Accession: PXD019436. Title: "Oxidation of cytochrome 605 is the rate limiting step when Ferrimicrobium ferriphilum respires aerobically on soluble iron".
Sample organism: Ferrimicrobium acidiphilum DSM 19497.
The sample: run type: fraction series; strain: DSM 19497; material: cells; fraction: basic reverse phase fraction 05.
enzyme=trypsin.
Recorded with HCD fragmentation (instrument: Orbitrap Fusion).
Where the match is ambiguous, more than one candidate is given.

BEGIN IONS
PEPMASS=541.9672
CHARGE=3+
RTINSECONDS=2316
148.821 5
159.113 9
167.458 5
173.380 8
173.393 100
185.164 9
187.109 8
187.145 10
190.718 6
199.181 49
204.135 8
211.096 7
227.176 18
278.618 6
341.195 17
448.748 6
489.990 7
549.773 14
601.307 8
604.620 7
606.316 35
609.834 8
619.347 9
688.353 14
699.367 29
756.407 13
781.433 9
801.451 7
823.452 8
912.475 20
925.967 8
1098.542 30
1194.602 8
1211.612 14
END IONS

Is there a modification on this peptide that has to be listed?
Nope.

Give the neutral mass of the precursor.
First m/z − 1.00728, then × 3: 1622.880 Da.

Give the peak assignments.
y2 204.135; y3 341.195; y7 781.433; y8 912.475; y10 1098.542; y10²⁺ 549.773; y11²⁺ 606.316; y13²⁺ 699.367; b2 227.176; y2-NH3 187.109; y11-NH3 1194.602; a2 199.181

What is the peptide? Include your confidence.
1. IISVLGEMNNVIHGK (confident)

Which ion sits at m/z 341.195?
That's y3 at m/z 341.195, in other words the last 3 residues (HGK), charge 1+.

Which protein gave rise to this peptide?
ATPase family associated with various cellular activities (AAA) (FEAC_03280, A0A0D8FXS8), residues 12 to 26.

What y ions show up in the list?
y2, y3, y7, y8, y10, y11 and y13.